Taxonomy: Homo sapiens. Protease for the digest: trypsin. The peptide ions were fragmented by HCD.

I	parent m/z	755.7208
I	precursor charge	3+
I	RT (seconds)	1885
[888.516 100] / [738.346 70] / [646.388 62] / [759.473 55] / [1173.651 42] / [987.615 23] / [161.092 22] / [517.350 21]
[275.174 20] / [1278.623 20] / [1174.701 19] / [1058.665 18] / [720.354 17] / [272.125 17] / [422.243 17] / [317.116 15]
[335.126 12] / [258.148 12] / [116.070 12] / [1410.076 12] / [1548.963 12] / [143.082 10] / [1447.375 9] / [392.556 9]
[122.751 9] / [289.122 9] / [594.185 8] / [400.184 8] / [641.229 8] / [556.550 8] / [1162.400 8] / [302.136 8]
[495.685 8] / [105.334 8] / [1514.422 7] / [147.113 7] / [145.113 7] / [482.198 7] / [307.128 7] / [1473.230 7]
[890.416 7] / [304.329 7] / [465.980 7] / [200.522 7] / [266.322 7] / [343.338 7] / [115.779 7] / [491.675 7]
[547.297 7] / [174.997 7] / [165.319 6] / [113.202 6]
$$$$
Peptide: STTQANRM[+15.9949]SVDAVEIETLRK
Confidence: 90%
Calculated monoisotopic mass: 2264.1431 Da | Error: -1.1 ppm | Share of listed intensity explained: 41% | Bonds covered: 6 of 19 | Observed mass: 2264.141 Da | Order not fixed by the main ion series: S1-V10, D11-V13, T17-R19
Marked peaks: y1 (147.113); y4 (517.350); y5 (646.388); y6 (759.473); y7 (888.516); y10 (1173.651); b3-18 (272.125); b4-18 (400.184); a2 (161.092); internal SVD (302.136)